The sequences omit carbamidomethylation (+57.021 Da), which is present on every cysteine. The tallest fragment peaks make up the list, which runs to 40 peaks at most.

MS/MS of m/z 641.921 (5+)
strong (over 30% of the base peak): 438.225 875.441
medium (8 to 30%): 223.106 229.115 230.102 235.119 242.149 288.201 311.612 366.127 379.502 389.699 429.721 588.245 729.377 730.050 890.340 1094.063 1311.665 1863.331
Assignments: 288.201: y2 +IR, 389.699: y6²⁺, 875.441: y7 +P, 438.225: y7²⁺, 729.377: y18³⁺, 366.127: b3 +SYD, 890.340: b9-NH3, 223.106: a2, 229.115: int. DL, 235.119: int. PH, 242.149: int. LQ, 588.245: int. PHSHE
Matches:
#1 SYDLNADGAIDVEELQQIIKDPHSHEIR [low, 60%]
#2 another sequence or form [low, 40%]
Observed mass: 3204.569 Da

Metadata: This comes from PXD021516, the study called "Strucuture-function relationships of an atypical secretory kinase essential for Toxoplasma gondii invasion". Organism: Toxoplasma gondii GT1. Digestion was done with trypsin. These spectra were measured on Q Exactive Plus.